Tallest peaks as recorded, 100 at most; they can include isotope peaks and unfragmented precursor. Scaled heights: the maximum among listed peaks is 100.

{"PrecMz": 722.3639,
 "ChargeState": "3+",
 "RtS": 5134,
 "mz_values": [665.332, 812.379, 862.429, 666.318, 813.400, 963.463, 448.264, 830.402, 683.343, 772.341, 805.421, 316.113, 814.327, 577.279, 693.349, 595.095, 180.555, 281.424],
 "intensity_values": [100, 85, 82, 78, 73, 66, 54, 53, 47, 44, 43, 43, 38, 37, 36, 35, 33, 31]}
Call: QPLTQDFISTATGIDEAMVK
Certainty: 0.90
Close rivals: nothing close
Mods: none | Chemical formula: C94H153N23O33S | Monoisotopic mass: 2164.0722 Da | Precursor error: -1.1 ppm | Explained intensity: 67% | Protein's organism: Streptococcus pneumoniae | Precursor neutral mass: 2164.070 Da | Residues whose order the peaks leave open: Q1-D6, I8-A11, I14-E16, A17-K20
What each peak is:
| m/z | ion |
|---|---|
| 665.332 | b6-H2O |
| 812.379 | b7-H2O |
| 862.429 | y8 |
| 666.318 | b6-NH3 |
| 963.463 | y9 |
| 448.264 | y4 |
| 830.402 | b7 |
| 683.343 | b6 |
| 805.421 | y7 |
| 316.113 | int(DEA) |

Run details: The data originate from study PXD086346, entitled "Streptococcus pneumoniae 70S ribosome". organism=Streptococcus pneumoniae TIGR4. The sample: strain: TIGR4; material: purified 70S ribosome; genotype: wild type; extract: in-gel trypsin digest, three gel slices. The digestion used trypsin. Instrument = Q Exactive HF.